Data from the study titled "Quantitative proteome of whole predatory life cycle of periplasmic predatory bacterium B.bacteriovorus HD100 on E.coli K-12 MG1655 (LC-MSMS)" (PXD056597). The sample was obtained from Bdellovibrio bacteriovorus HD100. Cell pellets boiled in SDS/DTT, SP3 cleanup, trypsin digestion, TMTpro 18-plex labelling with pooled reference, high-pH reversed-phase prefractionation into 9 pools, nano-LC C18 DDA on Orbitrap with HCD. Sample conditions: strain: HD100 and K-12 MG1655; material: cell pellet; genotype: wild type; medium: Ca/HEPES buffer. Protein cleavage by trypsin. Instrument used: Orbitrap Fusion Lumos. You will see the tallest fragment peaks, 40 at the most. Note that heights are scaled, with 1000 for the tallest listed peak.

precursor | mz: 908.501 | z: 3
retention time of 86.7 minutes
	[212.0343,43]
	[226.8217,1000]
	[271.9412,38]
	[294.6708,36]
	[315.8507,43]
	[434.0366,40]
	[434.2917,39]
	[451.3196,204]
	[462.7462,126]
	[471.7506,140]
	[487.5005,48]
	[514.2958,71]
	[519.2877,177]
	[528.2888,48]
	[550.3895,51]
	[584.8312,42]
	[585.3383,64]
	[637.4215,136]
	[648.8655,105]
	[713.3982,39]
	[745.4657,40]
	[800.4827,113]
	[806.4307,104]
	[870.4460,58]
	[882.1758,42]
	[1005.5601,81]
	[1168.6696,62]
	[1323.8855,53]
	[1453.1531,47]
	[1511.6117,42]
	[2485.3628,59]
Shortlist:
1. (tmtpro)-QGHIDSLIQQADEALYSVK(tmtpro): 99%
Modified residues: a TMTpro tag on the N-terminus and a TMTpro tag on K19 | Explained intensity: 41% | Bond coverage: 9 of 18 | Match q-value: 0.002 | Protein's organism: Bdellovibrio bacteriovorus | Observed mass: 2722.481 Da
Peak annotations: 434.29 is y1-NH3, 451.32 is y1, 462.75 is b6-H2O++, 471.75 is b6++, 519.29 is b7-H2O++, 528.29 is b7++, 550.39 is y2, 584.83 is b8++, 637.42 is y3, 648.87 is b9++, 800.48 is y4, 870.45 is b13++, 1168.67 is b8